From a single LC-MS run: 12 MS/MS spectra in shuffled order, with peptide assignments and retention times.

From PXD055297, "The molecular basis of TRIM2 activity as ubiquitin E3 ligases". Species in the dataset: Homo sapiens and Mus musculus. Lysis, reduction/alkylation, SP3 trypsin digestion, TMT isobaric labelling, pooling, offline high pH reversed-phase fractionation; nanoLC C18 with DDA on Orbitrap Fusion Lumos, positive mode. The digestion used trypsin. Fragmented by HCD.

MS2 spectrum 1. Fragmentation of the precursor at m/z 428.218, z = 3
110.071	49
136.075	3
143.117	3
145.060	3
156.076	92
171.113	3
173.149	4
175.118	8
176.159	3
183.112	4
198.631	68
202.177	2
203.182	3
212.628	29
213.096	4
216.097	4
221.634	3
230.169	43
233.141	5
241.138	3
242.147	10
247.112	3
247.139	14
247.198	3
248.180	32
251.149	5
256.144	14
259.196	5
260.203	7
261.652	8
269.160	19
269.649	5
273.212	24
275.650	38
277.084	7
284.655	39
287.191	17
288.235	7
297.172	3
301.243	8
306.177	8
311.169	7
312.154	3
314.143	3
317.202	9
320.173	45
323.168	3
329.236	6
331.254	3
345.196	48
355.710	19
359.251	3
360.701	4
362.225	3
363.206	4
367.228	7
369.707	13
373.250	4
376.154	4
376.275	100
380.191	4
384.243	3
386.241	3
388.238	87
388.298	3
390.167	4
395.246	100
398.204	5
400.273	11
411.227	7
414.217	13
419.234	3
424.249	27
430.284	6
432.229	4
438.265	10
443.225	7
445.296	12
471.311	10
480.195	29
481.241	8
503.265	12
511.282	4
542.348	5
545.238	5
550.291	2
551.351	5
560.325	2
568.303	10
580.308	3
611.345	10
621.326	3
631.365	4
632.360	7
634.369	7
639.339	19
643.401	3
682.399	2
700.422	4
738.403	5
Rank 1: (tmt)-GHSGAVM(ox)ELH
Confidence: near certain, 99%
Peaks accounted for: {"110.071": "H immonium", "156.076": "y1", "212.628": "b2^2", "216.097": "internal SGA", "230.169": "tag ion", "247.139": "b3-18^2", "251.149": "y2-18", "256.144": "b3^2", "259.196": "a1", "269.160": "y2", "275.650": "b4-18^2", "284.655": "b4^2", "287.191": "b1", "311.169": "b5-18^2", "320.173": "b5^2", "360.701": "b6-18^2", "369.707": "b6^2", "376.154": "internal VM(ox)E", "380.191": "y3-18", "390.167": "internal M(ox)EL", "398.204": "y3", "424.249": "b2", "443.225": "b7^2", "481.241": "y4-64", "511.282": "b3", "545.238": "y4", "550.291": "b4-18", "568.303": "b4", "580.308": "y5-64", "611.345": "a5", "621.326": "b5-18", "639.339": "b5", "738.403": "b6"}
tR = 18.3 min

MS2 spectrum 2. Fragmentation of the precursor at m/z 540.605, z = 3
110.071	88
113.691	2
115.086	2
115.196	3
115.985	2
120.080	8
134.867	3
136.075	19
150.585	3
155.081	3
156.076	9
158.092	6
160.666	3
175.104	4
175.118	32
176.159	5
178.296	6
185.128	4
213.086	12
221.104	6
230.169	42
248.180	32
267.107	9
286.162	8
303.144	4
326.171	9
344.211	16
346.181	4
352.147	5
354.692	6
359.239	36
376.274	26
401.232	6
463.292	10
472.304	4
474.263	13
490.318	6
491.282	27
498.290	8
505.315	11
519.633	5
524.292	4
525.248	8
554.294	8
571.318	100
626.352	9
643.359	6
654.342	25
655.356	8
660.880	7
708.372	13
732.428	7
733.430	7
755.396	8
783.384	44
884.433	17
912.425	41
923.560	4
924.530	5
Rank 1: (tmt)-NFYQ(deam)EHPDLAR
Confidence: near certain, 99%
Peaks accounted for: {"110.071": "H immonium", "120.080": "F immonium", "136.075": "Y immonium", "158.092": "y1-17", "175.118": "y1", "185.128": "internal LA", "213.086": "internal PD", "230.169": "tag ion", "267.107": "internal EH", "286.162": "y5^2", "326.171": "internal PDL", "344.211": "b1", "346.181": "y6-17^2", "354.692": "y6^2", "359.239": "y3", "474.263": "y4", "491.282": "b2", "525.248": "b6^2", "554.294": "y5-17", "571.318": "y5", "626.352": "a3", "654.342": "b3", "708.372": "y6", "783.384": "b4", "884.433": "a5", "912.425": "b5"}
tR = 42.8 min

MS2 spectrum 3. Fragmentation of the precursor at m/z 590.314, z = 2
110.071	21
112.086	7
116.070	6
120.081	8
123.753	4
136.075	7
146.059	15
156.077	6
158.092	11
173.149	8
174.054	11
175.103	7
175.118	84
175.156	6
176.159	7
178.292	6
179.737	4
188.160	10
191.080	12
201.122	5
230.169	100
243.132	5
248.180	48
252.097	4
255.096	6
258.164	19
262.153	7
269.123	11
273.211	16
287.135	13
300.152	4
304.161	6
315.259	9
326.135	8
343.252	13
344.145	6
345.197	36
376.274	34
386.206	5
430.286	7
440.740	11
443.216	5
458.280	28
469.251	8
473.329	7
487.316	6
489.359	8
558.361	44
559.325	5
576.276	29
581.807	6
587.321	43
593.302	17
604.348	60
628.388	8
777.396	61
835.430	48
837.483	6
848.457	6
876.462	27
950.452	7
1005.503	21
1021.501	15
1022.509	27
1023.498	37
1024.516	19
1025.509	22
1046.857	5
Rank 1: (tmt)-DLEW(kyn)VER
Confidence: very likely, 90%
Peaks accounted for: {"112.086": "R-17 immonium", "158.092": "y1-17", "175.118": "y1", "230.169": "tag ion", "287.135": "y2-17", "304.161": "y2", "345.197": "b1", "386.206": "y3-17", "430.286": "a2", "458.280": "b2", "559.325": "a3", "576.276": "y4-17", "587.321": "b3", "593.302": "y4", "777.396": "b4", "835.430": "y6", "876.462": "b5", "1005.503": "b6"}
tR = 53.1 min

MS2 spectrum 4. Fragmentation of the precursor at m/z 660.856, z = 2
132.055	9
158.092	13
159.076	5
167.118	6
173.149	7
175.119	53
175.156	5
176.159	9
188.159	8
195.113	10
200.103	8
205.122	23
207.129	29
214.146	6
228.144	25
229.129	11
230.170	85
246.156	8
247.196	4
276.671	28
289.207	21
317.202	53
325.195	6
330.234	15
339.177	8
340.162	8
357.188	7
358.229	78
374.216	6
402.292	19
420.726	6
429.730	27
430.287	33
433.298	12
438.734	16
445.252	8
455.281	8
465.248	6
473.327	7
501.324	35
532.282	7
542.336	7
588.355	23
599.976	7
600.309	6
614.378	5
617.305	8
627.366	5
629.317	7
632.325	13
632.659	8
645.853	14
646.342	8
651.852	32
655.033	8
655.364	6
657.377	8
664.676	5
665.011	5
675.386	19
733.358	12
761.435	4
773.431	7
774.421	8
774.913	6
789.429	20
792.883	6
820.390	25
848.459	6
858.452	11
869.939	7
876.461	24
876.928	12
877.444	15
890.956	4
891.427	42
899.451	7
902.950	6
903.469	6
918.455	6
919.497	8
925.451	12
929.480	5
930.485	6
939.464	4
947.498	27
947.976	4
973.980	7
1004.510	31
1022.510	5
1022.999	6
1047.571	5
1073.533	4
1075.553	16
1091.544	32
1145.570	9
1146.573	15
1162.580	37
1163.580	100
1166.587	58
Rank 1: (tmt)-SLASSNSAQAR
Confidence: near certain, 99%
Peaks accounted for: {"158.092": "y1-17", "175.119": "y1", "228.144": "y2-18", "229.129": "y2-17", "230.170": "tag ion", "246.156": "y2", "289.207": "a1", "317.202": "b1", "357.188": "y3-17", "374.216": "y3", "402.292": "a2", "430.287": "b2", "445.252": "y4", "473.327": "a3", "501.324": "b3", "532.282": "y5", "588.355": "b4", "651.852": "prec-18^2", "657.377": "b5-18", "675.386": "b5", "733.358": "y7", "761.435": "a6", "789.429": "b6", "820.390": "y8", "858.452": "b7-18", "876.461": "b7", "891.427": "y9", "919.497": "a8", "929.480": "b8-18", "947.498": "b8", "1004.510": "y10", "1075.553": "b9"}
tR = 19.2 min

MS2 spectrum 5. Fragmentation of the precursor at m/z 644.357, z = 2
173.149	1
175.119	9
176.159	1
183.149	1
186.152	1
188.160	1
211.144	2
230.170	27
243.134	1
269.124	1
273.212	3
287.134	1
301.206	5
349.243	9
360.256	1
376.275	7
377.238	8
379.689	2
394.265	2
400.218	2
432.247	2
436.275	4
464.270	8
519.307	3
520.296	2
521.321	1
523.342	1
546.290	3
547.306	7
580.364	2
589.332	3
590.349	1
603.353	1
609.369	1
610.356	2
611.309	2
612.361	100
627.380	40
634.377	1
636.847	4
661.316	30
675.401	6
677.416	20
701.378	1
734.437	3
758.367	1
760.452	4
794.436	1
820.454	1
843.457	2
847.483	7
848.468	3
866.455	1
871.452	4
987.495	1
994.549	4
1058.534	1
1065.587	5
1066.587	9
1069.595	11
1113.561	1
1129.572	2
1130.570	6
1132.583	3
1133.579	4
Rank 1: (tmt)-AMNDPLLER
Confidence: very likely, 90%
Peaks accounted for: {"175.119": "y1", "230.170": "tag ion", "273.212": "a1", "287.134": "y2-17", "301.206": "b1", "400.218": "y3-17", "432.247": "b2", "546.290": "b3", "609.369": "y5-18", "610.356": "y5-17", "627.380": "y5", "661.316": "b4", "758.367": "b5", "843.457": "a6", "871.452": "b6", "987.495": "y8"}
tR = 54.3 min

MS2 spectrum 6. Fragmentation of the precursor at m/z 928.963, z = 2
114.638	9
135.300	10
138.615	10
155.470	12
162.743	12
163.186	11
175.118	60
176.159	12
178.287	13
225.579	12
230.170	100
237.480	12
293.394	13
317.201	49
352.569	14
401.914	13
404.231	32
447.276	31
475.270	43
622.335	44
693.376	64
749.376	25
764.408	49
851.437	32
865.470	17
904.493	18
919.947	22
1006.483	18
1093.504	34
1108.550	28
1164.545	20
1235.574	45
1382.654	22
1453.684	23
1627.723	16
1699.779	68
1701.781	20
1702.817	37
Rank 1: (tmt)-SSAFAASQEAVTSSER
Confidence: near certain, 99%
Peaks accounted for: {"175.118": "y1", "230.170": "tag ion", "317.201": "b1", "404.231": "b2", "447.276": "a3", "475.270": "b3", "622.335": "b4", "693.376": "b5", "749.376": "y7", "764.408": "b6", "851.437": "b7", "919.947": "prec-18^2", "1006.483": "y9", "1093.504": "y10", "1108.550": "b9", "1164.545": "y11", "1235.574": "y12", "1382.654": "y13", "1453.684": "y14"}
tR = 42.8 min

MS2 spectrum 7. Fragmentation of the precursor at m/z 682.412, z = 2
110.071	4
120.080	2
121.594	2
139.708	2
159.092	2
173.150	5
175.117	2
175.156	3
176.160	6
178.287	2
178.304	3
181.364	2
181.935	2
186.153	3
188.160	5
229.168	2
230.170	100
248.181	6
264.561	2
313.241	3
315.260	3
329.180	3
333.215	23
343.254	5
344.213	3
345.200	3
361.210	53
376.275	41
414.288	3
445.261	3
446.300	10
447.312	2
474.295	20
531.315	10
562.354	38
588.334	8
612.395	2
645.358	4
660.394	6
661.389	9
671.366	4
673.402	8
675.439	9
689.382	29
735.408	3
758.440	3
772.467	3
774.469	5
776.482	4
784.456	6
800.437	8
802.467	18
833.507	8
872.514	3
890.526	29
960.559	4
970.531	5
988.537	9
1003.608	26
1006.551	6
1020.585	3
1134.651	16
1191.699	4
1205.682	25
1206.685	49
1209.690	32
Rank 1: (tmt)-MIGGTIWK(tmt)
Confidence: near certain, 99%
Peaks accounted for: {"159.092": "W immonium", "230.170": "tag ion", "329.180": "internal IGGT", "333.215": "a1", "361.210": "b1", "376.275": "y1", "446.300": "a2", "474.295": "b2", "531.315": "b3", "562.354": "y2", "588.334": "b4", "661.389": "a5", "671.366": "b5-18", "673.402": "prec-18^2", "675.439": "y3", "689.382": "b5", "774.469": "a6", "776.482": "y4", "784.456": "b6-18", "802.467": "b6", "833.507": "y5", "872.514": "y6-18", "890.526": "y6", "970.531": "b7-18", "988.537": "b7", "1003.608": "y7"}
tR = 75.1 min

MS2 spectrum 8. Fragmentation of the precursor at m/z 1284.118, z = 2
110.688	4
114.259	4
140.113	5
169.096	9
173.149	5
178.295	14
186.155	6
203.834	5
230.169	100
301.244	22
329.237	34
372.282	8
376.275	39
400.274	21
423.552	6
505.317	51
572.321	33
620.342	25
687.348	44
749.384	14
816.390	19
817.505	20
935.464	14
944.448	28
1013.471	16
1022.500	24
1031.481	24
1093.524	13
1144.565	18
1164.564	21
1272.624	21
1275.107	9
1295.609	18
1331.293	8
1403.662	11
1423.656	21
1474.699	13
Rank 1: (tmt)-VAGDDEQSIQMAASWEDEK(tmt)
Confidence: near certain, 99%
Peaks accounted for: {"230.169": "tag ion", "301.244": "a1", "329.237": "b1", "372.282": "a2", "376.275": "y1", "400.274": "b2", "505.317": "y2", "572.321": "b4", "620.342": "y3", "687.348": "b5", "749.384": "y4", "816.390": "b6", "935.464": "y5", "944.448": "b7", "1013.471": "b8-18", "1022.500": "y6", "1031.481": "b8", "1093.524": "y7", "1144.565": "b9", "1164.564": "y8", "1272.624": "b10", "1275.107": "prec-18^2", "1295.609": "y9", "1403.662": "b11", "1423.656": "y10", "1474.699": "b12"}
tR = 70.2 min

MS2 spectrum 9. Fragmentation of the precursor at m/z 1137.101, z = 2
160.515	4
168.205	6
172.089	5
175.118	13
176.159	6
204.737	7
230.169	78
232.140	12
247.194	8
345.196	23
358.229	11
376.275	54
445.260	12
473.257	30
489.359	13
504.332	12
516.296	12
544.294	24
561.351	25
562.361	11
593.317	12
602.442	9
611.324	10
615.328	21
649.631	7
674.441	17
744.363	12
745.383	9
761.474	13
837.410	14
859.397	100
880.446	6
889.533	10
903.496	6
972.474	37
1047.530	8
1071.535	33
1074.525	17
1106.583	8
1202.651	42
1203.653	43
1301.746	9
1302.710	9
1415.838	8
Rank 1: (tmt)-DGAAAEDIVPSEQSLGQK(tmt)
Confidence: near certain, 99%
Peaks accounted for: {"230.169": "tag ion", "345.196": "b1", "376.275": "y1", "445.260": "a3", "473.257": "b3", "504.332": "y2", "516.296": "a4", "544.294": "b4", "561.351": "y3", "593.317": "y9-17^2", "615.328": "b5", "674.441": "y4", "744.363": "b6", "761.474": "y5", "859.397": "b7", "889.533": "y6", "972.474": "b8", "1071.535": "b9", "1202.651": "y9", "1203.653": "y9 13C", "1301.746": "y10"}
tR = 58.8 min

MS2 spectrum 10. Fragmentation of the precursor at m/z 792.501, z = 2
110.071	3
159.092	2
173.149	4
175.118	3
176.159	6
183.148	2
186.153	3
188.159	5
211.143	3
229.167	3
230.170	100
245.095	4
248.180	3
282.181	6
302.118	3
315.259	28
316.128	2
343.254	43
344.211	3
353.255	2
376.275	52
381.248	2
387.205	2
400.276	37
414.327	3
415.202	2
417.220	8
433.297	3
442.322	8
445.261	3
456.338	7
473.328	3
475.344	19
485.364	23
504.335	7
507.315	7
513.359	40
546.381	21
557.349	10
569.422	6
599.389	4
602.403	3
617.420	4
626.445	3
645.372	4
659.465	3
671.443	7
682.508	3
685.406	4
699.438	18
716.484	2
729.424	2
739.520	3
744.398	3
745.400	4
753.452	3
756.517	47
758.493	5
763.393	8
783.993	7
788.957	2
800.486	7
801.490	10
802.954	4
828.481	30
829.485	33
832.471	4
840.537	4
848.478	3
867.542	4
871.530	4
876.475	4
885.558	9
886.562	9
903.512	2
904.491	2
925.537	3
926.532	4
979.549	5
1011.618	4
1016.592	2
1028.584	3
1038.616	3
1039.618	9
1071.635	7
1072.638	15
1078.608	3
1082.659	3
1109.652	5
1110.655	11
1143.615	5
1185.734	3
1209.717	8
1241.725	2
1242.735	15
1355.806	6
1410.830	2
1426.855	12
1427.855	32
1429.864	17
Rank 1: (tmt)-LGIWEPLAVK(tmt)
Confidence: near certain, 99%
Peaks accounted for: {"159.092": "W immonium", "183.148": "internal PL-28", "211.143": "internal PL", "230.170": "tag ion", "282.181": "internal PLA", "315.259": "a1", "316.128": "internal WE", "343.254": "b1", "376.275": "y1", "381.248": "internal PLAV", "400.276": "b2", "475.344": "y2", "485.364": "a3", "513.359": "b3", "546.381": "y3", "659.465": "y4", "671.443": "a4", "699.438": "b4", "756.517": "y5", "783.993": "prec-17^2", "800.486": "a5", "828.481": "b5", "867.542": "y6-18", "885.558": "y6", "886.562": "y6 13C", "925.537": "b6", "1038.616": "b7", "1071.635": "y7", "1109.652": "b8"}
tR = 87.1 min

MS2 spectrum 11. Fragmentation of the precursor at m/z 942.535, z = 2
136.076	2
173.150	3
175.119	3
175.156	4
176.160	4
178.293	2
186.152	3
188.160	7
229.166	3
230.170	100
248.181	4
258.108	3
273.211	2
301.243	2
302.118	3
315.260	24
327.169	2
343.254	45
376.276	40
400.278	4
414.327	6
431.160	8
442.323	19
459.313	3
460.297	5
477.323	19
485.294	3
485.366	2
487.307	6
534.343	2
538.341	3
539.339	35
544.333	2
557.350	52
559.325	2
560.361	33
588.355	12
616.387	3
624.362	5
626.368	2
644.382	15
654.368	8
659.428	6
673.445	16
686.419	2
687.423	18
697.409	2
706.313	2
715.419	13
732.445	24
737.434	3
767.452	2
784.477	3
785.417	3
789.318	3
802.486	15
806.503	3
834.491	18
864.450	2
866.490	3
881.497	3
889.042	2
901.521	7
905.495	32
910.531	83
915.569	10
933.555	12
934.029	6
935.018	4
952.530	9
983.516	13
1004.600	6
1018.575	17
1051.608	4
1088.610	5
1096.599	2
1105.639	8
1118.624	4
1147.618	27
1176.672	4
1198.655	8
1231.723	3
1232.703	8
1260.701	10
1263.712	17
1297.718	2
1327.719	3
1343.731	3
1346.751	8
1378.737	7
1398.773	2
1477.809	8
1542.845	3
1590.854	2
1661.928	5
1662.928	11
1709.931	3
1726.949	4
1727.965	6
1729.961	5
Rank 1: (tmt)-LVDSAW(kyn)LEIM(ox)TK(tmt)
Confidence: very likely, 90%
Peaks accounted for: {"230.170": "tag ion", "315.260": "a1", "343.254": "b1", "376.276": "y1", "414.327": "a2", "442.323": "b2", "459.313": "y2-18", "460.297": "y2-17", "477.323": "y2", "539.339": "b3-18", "557.350": "b3", "560.361": "y3-64", "616.387": "a4", "624.362": "y3", "626.368": "b4-18", "644.382": "b4", "673.445": "y4-64", "687.423": "a5", "697.409": "b5-18", "715.419": "b5", "802.486": "y5-64", "866.490": "y5", "905.495": "b6", "910.531": "prec-64^2", "915.569": "y6-64", "1018.575": "b7", "1105.639": "y7-64", "1147.618": "b8", "1232.703": "a9", "1260.701": "b9", "1263.712": "y9-64", "1327.719": "y9", "1378.737": "y10-64", "1477.809": "y11-64"}
tR = 85.3 min

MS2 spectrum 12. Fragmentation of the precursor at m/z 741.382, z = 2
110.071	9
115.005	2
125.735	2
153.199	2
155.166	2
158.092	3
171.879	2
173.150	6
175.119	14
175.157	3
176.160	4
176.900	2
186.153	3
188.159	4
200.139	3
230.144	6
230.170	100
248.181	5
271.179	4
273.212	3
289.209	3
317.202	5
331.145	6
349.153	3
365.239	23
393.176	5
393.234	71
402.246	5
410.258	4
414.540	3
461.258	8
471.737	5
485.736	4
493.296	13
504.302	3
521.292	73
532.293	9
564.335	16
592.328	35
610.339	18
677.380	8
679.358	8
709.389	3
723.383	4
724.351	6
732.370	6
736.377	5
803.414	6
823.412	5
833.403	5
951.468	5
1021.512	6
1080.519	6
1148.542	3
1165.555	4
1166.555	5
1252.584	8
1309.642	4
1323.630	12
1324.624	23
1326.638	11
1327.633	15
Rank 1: (tmt)-SGSAFGSQENLR
Confidence: near certain, 99%
Peaks accounted for: {"158.092": "y1-17", "175.119": "y1", "230.170": "tag ion", "271.179": "y2-17", "289.209": "a1", "317.202": "b1", "402.246": "y3", "461.258": "b3", "504.302": "a4", "532.293": "b4", "679.358": "b5", "732.370": "prec-18^2", "736.377": "b6", "803.414": "y7", "823.412": "b7", "951.468": "b8", "1021.512": "y9", "1080.519": "b9", "1148.542": "y11-17", "1165.555": "y11"}
tR = 34.1 min